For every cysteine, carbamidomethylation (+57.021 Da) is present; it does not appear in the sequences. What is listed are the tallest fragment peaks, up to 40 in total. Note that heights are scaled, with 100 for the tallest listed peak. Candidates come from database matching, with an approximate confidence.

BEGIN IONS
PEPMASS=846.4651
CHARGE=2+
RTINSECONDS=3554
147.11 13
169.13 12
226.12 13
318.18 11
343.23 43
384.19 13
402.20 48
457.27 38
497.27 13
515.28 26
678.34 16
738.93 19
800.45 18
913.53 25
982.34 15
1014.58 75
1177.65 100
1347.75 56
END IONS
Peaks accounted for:
  147.11 y1 +K
  343.23 y3 +PV
  457.27 y4 +N
  800.45 y7 +TLE
  913.53 y8 +L
  1014.58 y9 +T
  1177.65 y10 +Y
  1347.75 y12 +GI
  402.20 b4
  515.28 b5 +I
  678.34 b6 +Y
  497.27 b9++ +TLT
  384.19 b4-H2O
First choice: TDKGIYTLTLENPVK, near certain
Mods: none
Formula: C76H126N18O25
Error: +0.9 ppm
Share of listed intensity explained: 87%
Bonds covered: 10 of 14
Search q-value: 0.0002
Protein match: Titin (Ttn, A2ASS6)
Protein positions: 15249-15263
Taxon: Mus musculus
Order not shown by the fragments: T1-K3, L10-E11, P13-V14

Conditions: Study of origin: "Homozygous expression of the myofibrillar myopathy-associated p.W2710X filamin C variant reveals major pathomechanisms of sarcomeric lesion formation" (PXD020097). The sample was taken from Mus musculus. enzyme=trypsin. These spectra were measured on Q Exactive.